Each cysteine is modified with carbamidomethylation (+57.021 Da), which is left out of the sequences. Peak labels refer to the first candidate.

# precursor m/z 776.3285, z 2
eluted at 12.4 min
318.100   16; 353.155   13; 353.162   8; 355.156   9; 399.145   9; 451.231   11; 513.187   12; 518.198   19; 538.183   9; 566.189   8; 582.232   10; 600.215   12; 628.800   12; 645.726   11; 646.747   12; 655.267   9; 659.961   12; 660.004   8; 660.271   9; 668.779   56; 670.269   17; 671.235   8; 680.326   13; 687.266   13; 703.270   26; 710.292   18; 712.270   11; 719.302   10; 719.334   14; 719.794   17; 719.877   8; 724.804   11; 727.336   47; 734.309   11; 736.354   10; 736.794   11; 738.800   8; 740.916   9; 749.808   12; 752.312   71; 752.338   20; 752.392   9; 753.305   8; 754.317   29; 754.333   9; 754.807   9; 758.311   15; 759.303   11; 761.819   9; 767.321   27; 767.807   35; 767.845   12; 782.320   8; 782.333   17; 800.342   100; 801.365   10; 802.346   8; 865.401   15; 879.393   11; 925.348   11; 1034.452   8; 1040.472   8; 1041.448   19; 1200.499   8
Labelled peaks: [(353.155, "b3"), (399.145, "int THC"), (513.187, "b4"), (518.198, "y3"), (600.215, "b5"), (655.267, "y4"), (660.271, "y10-NH3^2+"), (668.779, "y10^2+"), (703.270, "b11^2+"), (710.292, "y11-H2O^2+"), (719.302, "y11^2+"), (727.336, "p-H3PO4^2+"), (752.312, "y5"), (767.321, "p-H2O^2+"), (767.807, "p-NH3^2+"), (782.320, "b7-H2O"), (800.342, "b7"), (865.401, "y6"), (879.393, "b8-H2O"), (1034.452, "b9")]
Potential peptides: {"NTHCSSLPHY(+79.97)QK": "99%"}
Chemical formula: C62H95N20O23PS
Monoisotopic mass: 1550.6337 Da
Bond coverage: 10 of 11
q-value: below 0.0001
From protein: Matrin-3 (MATR3, P43243)
Organism: Homo sapiens
Neutral mass: 1550.642 Da

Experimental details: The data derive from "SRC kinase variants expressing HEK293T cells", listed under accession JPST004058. The analysed material came from Homo sapiens. Sample conditions: strain: HEK293T; material: cell lysate; extract: TiO2 phosphopeptide enrichment. Proteins were digested with trypsin.